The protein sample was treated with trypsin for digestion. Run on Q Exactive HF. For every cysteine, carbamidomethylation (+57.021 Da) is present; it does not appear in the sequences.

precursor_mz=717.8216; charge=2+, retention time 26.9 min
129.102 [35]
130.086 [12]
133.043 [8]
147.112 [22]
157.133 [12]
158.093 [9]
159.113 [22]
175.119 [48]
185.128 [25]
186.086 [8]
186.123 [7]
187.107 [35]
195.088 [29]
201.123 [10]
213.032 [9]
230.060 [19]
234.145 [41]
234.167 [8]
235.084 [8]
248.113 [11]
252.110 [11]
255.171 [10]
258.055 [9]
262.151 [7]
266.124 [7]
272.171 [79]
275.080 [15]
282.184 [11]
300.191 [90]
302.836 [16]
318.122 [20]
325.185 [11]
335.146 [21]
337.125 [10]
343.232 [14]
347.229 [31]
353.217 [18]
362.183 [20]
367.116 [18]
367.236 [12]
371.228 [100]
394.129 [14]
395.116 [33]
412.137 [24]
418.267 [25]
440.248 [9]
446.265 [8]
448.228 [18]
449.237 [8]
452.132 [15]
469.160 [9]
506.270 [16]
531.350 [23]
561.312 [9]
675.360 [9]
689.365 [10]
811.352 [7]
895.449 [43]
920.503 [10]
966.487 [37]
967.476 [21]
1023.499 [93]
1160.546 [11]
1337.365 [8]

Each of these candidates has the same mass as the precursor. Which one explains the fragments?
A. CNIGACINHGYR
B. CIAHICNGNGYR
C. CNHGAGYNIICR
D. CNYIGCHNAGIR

Which one? C, CNHGAGYNIICR.

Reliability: 99%
What each peak is: 133.04 is a1, 158.09 is y1-17, 175.12 is y1, 186.09 is internal GAG, 258.06 is b2-17, 266.12 is internal HGA, 275.08 is b2, 318.12 is y2-17, 335.15 is y2, 394.13 is b3-18, 395.12 is b3-17, 412.14 is b3, 448.23 is y3, 452.13 is b4-17, 469.16 is b4, 561.31 is y4, 675.36 is y5, 895.45 is y7, 966.49 is y8, 1023.50 is y9, 1160.55 is y10